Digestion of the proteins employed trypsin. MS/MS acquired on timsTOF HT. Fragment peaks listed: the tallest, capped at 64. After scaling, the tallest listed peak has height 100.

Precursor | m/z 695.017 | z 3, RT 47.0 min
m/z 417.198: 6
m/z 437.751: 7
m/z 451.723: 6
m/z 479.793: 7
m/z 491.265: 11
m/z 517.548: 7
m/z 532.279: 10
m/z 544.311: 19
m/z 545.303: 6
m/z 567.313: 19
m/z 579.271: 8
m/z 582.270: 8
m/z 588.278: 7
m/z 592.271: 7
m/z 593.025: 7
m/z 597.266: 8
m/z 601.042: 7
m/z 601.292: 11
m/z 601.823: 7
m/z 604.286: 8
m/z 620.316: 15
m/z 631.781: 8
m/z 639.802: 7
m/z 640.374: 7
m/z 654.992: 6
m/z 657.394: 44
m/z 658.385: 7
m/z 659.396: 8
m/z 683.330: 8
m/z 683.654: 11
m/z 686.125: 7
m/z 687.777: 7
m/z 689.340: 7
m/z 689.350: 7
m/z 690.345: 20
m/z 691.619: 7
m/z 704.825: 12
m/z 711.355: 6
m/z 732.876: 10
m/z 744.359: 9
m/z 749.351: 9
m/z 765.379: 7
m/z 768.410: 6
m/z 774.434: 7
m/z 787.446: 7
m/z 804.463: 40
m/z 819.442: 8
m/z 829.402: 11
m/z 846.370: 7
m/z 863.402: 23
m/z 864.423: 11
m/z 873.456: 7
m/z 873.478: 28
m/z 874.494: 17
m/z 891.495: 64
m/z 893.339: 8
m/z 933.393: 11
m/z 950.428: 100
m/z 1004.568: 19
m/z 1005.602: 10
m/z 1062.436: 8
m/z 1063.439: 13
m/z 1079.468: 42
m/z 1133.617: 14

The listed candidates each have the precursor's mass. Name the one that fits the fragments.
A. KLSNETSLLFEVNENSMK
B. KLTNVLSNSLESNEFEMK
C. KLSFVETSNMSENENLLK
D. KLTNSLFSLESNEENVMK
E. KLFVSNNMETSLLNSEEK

Answer: D (KLTNSLFSLESNEENVMK).

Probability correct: 0.99
Identified fragments: 417.198 is int SLES; 491.265 is y4; 544.311 is b5; 567.313 is b10++; 601.823 is b11-H2O++; 620.316 is y5; 631.781 is y11-NH3++; 640.374 is b6-NH3; 657.394 is b6; 689.340 is parent-NH3+++; 704.825 is y12-H2O++; 749.351 is y6; 787.446 is b7-NH3; 804.463 is b7; 846.370 is y7-NH3; 863.402 is y7; 873.478 is b8-H2O; 891.495 is b8; 933.393 is y8-NH3; 950.428 is y8; 1004.568 is b9; 1062.436 is y9-NH3; 1079.468 is y9; 1133.617 is b10